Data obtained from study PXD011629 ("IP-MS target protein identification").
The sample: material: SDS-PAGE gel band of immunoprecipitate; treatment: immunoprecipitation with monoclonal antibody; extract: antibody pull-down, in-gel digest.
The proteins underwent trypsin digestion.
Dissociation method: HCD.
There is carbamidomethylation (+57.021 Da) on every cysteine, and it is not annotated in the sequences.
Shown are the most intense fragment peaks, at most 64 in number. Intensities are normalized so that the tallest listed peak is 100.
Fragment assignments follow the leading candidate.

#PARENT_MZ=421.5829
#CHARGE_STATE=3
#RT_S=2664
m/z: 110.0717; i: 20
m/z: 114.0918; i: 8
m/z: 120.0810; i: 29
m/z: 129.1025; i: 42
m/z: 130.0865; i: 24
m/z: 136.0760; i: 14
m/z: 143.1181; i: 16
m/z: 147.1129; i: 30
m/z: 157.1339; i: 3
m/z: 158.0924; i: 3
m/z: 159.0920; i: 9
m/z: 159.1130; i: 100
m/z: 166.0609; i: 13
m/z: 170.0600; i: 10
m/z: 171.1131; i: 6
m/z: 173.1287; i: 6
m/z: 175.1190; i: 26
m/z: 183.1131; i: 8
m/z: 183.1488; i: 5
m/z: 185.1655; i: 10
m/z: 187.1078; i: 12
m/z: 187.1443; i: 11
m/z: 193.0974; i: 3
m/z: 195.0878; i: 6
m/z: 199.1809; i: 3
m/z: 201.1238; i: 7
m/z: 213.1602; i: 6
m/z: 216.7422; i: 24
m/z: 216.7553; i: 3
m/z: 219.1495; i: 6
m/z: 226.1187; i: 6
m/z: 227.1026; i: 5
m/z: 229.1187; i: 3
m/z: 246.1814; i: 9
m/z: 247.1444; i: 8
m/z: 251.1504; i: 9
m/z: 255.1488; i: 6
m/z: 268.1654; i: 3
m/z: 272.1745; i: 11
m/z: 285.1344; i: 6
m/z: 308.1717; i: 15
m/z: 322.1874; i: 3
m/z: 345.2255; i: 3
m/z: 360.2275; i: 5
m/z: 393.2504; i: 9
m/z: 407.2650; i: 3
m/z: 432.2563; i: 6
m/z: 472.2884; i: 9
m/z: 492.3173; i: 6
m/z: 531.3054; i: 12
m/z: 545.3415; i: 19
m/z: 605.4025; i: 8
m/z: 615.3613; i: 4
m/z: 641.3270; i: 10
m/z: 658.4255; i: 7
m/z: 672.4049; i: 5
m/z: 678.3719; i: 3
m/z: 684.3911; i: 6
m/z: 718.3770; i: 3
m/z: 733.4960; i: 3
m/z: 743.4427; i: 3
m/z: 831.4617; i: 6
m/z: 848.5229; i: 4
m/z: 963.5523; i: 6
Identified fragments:
Imm-F 120.0810
y1-H2O+ 129.1025
y1-NH3+ 130.0865
y1+ 147.1129
a2+ 159.1130
b2+ 187.1078
y2+ 246.1814
internal LVF 360.2275
y3+ 393.2504
y4+ 492.3173
y5+ 605.4025
y6+ 733.4960
y7+ 848.5229
y8+ 963.5523
ID: SVLDDKLVFVK
Match confidence: very strong, 99%
PTMs: none | Formula: C59H99N13O17 | Mass error: -1.0 ppm | Intensity explained: 42% | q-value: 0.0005 | Protein's organism: Homo sapiens | Measured neutral mass: 1261.727 Da | Order not shown by the fragments: S1-V2